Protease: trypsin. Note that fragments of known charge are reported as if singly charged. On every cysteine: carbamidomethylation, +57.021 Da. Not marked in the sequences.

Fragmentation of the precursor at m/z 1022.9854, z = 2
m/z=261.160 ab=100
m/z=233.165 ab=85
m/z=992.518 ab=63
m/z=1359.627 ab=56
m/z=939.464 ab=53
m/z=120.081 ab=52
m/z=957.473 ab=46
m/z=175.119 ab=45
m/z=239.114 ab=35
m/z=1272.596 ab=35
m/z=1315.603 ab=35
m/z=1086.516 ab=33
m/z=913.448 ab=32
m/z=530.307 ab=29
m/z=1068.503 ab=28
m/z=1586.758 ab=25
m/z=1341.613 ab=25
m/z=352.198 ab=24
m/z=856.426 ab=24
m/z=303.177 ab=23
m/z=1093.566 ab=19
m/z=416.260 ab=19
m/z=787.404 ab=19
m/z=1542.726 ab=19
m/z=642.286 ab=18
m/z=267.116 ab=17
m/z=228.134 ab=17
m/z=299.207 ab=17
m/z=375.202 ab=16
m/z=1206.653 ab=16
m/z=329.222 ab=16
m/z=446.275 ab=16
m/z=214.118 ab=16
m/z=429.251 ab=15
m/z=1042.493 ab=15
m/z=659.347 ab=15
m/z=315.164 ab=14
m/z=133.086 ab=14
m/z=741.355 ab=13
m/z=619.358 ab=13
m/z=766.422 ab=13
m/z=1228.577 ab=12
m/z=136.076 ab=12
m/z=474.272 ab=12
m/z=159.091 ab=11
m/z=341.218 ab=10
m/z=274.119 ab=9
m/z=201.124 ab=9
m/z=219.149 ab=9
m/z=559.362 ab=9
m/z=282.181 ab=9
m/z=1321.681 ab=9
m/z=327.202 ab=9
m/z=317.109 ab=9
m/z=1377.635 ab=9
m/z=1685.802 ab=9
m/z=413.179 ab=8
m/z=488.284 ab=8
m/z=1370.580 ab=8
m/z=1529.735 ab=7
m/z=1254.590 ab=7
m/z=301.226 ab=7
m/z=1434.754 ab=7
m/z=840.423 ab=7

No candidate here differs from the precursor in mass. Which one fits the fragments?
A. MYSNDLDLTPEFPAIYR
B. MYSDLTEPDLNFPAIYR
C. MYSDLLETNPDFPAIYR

Option A: MYSNDLDLTPEFPAIYR.

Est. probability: 0.99
Identified fragments:
992.518: y8+
120.081: Imm-F
957.473: y16++
175.119: y1+
1093.566: y9+
267.116: a2+
1206.653: y10+
429.251: internal-FPAI
619.358: y5+
766.422: y6+
136.076: Imm-Y
282.181: internal-PAI
1321.681: y11+
317.109: internal-SND
1434.754: y12+